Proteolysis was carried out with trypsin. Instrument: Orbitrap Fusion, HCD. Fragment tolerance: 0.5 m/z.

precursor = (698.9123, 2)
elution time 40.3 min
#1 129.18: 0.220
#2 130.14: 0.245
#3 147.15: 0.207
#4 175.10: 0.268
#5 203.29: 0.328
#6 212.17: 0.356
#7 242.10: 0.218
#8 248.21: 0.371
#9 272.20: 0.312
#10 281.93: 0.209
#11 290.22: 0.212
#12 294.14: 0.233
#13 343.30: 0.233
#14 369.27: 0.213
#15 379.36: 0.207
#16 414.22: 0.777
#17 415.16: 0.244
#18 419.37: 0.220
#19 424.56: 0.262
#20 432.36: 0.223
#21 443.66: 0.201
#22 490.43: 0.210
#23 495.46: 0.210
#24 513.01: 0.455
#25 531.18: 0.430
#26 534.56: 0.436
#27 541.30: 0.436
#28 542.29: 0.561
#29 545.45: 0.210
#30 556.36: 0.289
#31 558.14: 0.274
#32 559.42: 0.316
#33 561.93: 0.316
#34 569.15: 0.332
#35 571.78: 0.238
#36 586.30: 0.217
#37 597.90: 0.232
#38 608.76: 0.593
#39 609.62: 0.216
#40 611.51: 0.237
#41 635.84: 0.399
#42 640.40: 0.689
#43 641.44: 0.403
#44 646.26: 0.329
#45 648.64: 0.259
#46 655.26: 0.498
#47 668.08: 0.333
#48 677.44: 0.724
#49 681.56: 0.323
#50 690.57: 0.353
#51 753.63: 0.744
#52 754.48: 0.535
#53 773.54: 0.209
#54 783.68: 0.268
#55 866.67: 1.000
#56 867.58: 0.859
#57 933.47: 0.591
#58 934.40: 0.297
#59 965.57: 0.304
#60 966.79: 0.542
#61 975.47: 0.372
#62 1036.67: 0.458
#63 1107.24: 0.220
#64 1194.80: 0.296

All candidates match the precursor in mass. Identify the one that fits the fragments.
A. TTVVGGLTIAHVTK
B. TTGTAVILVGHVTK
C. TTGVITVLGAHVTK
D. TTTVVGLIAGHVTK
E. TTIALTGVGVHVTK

Option B. Ion types: b and y; matched: 7 for A, 15 for B, 7 for C, 9 for D and 8 for E.

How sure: 99%
Identified fragments:
y1+	147.15
y2+	248.21
y5+	541.30
y6+	640.40
y7+	753.63
y8+	866.67
y9+	965.57
y10+	1036.67
y12+	1194.80
y12++	597.90
y13++	648.64
b5+	432.36
b6+	531.18
y1-H2O+	129.18
y1-NH3+	130.14
b3-H2O+	242.10
b4-H2O+	343.30
b5-H2O+	414.22
a2+	175.10
b5-H2O+ 13C	415.16